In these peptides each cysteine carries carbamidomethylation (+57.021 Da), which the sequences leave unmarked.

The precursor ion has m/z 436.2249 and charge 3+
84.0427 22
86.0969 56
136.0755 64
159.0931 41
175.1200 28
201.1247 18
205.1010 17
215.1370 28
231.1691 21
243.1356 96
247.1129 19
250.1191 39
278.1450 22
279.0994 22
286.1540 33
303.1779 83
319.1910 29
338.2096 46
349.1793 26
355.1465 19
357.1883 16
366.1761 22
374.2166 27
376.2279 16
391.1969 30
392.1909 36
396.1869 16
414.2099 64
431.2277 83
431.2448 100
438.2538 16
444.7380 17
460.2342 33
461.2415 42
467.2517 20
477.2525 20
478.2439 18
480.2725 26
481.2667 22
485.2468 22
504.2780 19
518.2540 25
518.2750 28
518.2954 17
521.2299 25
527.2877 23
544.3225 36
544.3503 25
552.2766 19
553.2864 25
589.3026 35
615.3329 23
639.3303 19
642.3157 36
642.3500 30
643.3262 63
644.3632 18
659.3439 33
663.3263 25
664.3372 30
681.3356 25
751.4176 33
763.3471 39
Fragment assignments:
mz,ion
243.1356,b2
431.2277,y3
303.1779,y2
414.2099,y3-NH3
136.0755,imm Y
86.0969,imm L/I
338.2096,b3-H2O
763.3471,b6
544.3225,y4
642.3157,y5-NH3
589.3026,y9 2+
659.3439,y5
286.1540,y2-NH3
175.1200,y1
215.1370,a2
527.2877,y4-NH3
467.2517,b4-H2O
Likeliest peptide: ELLEYDLQQR (secure, 99%)
Mods: none
Formula: C57H91N15O20
Calculated mass: 1305.6565 Da
Error: -2.8 ppm
Share of listed intensity explained: 40%
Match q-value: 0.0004
Protein's organism: Homo sapiens
Observed mass: 1305.653 Da
Stretches of unproven order: L3-Y5

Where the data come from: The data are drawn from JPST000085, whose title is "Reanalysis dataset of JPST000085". Taxon: Homo sapiens. Sample conditions: strain: 585A1 induced pluripotent stem cell line; material: cells. Protein digestion was performed with trypsin. The spectra were recorded on TripleTOF 5600.